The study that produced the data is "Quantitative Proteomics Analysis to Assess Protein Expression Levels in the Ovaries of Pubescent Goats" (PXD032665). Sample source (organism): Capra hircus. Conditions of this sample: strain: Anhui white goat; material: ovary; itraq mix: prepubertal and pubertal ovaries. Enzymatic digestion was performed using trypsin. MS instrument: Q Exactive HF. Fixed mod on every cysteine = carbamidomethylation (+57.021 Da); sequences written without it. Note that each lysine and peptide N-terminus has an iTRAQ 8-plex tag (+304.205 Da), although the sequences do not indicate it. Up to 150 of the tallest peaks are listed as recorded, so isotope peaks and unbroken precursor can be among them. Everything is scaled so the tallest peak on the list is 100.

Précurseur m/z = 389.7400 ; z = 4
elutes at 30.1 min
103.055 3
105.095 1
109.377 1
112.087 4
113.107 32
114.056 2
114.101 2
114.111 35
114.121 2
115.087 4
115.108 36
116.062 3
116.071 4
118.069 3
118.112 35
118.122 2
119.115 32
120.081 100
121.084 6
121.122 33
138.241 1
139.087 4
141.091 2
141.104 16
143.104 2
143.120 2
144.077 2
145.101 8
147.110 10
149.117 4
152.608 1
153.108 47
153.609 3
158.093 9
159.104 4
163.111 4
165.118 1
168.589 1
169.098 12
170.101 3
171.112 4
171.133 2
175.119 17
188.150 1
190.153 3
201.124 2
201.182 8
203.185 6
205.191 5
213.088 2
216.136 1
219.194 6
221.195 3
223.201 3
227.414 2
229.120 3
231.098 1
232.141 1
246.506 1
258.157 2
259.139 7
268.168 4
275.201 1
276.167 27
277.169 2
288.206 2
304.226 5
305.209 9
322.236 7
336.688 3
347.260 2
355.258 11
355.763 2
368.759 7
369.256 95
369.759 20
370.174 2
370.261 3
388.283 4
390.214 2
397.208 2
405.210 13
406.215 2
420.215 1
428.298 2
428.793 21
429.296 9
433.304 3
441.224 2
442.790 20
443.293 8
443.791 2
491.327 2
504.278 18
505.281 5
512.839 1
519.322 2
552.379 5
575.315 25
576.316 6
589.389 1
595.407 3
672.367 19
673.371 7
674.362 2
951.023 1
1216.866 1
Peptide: KFPAVETR
Certainty: 99%
Calculated mass: 1554.9343 Da | Mass error: -2.2 ppm | Share of listed intensity explained: 60% | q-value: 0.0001 | Order not fixed by the main ion series: none
Peak annotations: y1 175.119 | y2 276.167 | y3 405.210 | y4 504.278 | y5 575.315 | y6 672.367 | y6 2+ 336.688 | b1 2+ 369.256 | b2 2+ 442.790 | y1-NH3 158.093 | y2-H2O 258.157 | y2-NH3 259.139 | parent 3+ 519.322 | int. PA-CO 141.104 | int. AV-CO 143.120 | int. PA 169.098 | int. AV 171.112 | int. VE-CO 201.124 | int. ET-H2O 213.088 | int. VE 229.120 | int. ET 231.098 | int. PAV 268.168 | int. PAVE 397.208 | imm R-NH3 112.087 | tag reporter 113.107 | tag reporter 114.111 | tag reporter 114.121 | tag reporter 115.108 | tag reporter 118.112 | tag reporter 118.122 | tag reporter 119.115 | tag reporter 121.122 | int. PA isotope 170.101 | y2 isotope 277.169 | b1 2+ isotope 369.759 | b1 2+ 2nd isotope 370.261 | y3 isotope 406.215 | b2 2+ isotope 443.293 | b2 2+ 2nd isotope 443.791 | y4 isotope 505.281 | y5 isotope 576.316 | y6 isotope 673.371